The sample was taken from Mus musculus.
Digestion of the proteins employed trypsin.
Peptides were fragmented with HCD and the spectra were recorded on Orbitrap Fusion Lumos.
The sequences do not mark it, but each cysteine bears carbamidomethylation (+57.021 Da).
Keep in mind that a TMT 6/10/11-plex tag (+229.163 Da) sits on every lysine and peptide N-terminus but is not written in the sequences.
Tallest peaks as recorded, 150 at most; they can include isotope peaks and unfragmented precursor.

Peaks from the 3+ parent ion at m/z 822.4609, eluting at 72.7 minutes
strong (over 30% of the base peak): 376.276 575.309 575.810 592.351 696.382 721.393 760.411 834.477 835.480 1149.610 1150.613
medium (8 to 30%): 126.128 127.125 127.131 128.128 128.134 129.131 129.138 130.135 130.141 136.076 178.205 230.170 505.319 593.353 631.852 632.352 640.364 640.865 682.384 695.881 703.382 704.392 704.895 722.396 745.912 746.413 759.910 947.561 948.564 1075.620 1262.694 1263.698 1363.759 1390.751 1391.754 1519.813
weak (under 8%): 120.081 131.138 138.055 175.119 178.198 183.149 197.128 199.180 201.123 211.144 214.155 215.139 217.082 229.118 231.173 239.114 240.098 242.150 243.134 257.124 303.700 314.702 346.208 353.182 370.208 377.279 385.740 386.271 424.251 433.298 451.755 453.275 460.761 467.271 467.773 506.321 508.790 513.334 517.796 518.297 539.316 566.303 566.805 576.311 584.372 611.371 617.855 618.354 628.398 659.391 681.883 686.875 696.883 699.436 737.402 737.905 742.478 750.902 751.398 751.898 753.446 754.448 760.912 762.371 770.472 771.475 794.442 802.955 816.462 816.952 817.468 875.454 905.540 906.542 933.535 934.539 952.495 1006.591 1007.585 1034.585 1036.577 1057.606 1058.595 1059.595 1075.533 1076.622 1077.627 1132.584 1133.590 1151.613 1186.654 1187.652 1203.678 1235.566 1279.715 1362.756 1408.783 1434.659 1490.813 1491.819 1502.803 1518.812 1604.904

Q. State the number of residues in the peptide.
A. A total of 17 residues.

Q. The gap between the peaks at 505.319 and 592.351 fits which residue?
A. The match is serine (S): gap 87.032, residue mass 87.032.

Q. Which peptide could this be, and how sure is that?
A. RLEAAYTDLQQILESEK, almost certain

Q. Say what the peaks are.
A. 376.276 y1, 505.319 y2, 592.351 y3, 721.393 y4, 834.477 y5, 947.561 y6, 1075.620 y7, 1203.678 y8, 386.271 b1, 628.398 b3, 314.702 b3++, 699.436 b4, 770.472 b5, 385.740 b5++, 933.535 b6, 467.271 b6++, 1034.585 b7, 517.796 b7++, 1149.610 b8, 575.309 b8++, 1262.694 b9, 631.852 b9++, 1390.751 b10, 695.881 b10++, 1518.812 b11, 759.910 b11++, 703.382 y4-H2O, 1057.606 y7-H2O, 1058.595 y7-NH3, 1186.654 y8-NH3, 875.454 y13-NH3++, 611.371 b3-NH3, 753.446 b5-NH3, 508.790 b7-H2O++, 1132.584 b8-NH3, 566.303 b8-H2O++, 686.875 b10-H2O++, 750.902 b11-H2O++, 751.398 b11-NH3++, 742.478 a5, 905.540 a6, 1006.591 a7, 1362.756 a10, 1490.813 a11, 201.123 internal DL-CO, 214.155 internal LQ-CO, 215.139 internal LE-CO, 217.082 internal TD, 229.118 internal DL, 242.150 internal LQ, 243.134 internal LE, 257.124 internal QQ, 370.208 internal LQQ, 136.076 immonium Y, 230.170 intact tag, 126.128 tag reporter, 127.125 tag reporter, 127.131 tag reporter, 128.128 tag reporter, 128.134 tag reporter, 129.131 tag reporter, 129.138 tag reporter, 130.135 tag reporter, 130.141 tag reporter, 131.138 tag reporter, 231.173 intact tag isotope, 377.279 y1 isotope, 467.773 b6++ isotope, 506.321 y2 isotope, 518.297 b7++ isotope, 566.805 b8-H2O++ isotope, 575.810 b8++ isotope, 576.311 b8++ 2nd isotope, 593.353 y3 isotope, 632.352 b9++ isotope, 696.382 b10++ isotope, 696.883 b10++ 2nd isotope, 722.396 y4 isotope, 751.898 b11-NH3++ isotope, 754.448 b5-NH3 isotope, 760.411 b11++ isotope, 760.912 b11++ 2nd isotope, 771.475 b5 isotope, 835.480 y5 isotope, 906.542 a6 isotope, 934.539 b6 isotope, 948.564 y6 isotope, 1007.585 a7 isotope, 1059.595 y7-NH3 isotope, 1076.622 y7 isotope, 1077.627 y7 2nd isotope, 1133.590 b8-NH3 isotope, 1150.613 b8 isotope, 1151.613 b8 2nd isotope, 1187.652 y8-NH3 isotope, 1263.698 b9 isotope, 1363.759 a10 isotope, 1391.754 b10 isotope, 1491.819 a11 isotope
Likely co-fragmented peptide: GHPLGATGLAQCAELCWQLR, charge 3, m/z 823.09; its peaks: 175.119 y1, 424.251 b2, 762.371 y5, 1075.533 y8, 1235.566 y9, 1434.659 y11